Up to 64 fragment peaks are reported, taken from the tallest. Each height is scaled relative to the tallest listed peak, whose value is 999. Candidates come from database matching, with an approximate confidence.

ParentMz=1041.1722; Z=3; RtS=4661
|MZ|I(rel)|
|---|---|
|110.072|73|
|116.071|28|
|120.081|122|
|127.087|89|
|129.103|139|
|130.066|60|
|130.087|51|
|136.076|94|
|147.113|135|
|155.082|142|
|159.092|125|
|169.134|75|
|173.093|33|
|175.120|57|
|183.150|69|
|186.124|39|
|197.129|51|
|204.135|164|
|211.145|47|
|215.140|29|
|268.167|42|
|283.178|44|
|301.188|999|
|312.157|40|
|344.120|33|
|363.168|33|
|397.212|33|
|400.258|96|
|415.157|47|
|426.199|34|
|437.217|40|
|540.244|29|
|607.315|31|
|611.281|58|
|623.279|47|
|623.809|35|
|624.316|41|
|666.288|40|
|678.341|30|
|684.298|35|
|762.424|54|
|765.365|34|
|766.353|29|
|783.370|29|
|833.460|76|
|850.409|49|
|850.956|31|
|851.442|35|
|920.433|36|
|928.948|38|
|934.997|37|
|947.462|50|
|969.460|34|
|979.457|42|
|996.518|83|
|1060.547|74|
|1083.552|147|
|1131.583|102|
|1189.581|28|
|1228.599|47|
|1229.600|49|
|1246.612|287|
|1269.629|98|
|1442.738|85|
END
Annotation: 147.113 [y1], 204.135 [y2], 301.188 [y3], 400.258 [y4], 762.424 [y7], 833.460 [y8], 155.082 [b2], 268.167 [b3], 397.212 [b4], 607.315 [b6], 850.409 [b16++], 129.103 [y1-H2O], 130.087 [y1-NH3], 186.124 [y2-H2O], 283.178 [y3-H2O], 127.087 [a2], 169.134 [int(PV-CO)], 173.093 [int(AT)], 183.150 [int(PL-CO)], 197.129 [int(PV)], 211.145 [int(PL)], 215.140 [int(LT)], 312.157 [int(N(-nh3)LT)], 363.168 [int(TNF)], 426.199 [int(DPVN)], 110.072 [immonium H], 120.081 [immonium F], 159.092 [immonium W]
Proposed peptides:
- GPLEN(-nh3)LTDHLSDPVNNNAWAFATNFVPGK [less likely]
- GPLEN(-nh3)LTDHISDPVNNNAWAFATNFVPGK [less likely]
Measured neutral mass: 3120.495 Da

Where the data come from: Enzyme: trypsin. Fragmentation mode: HCD.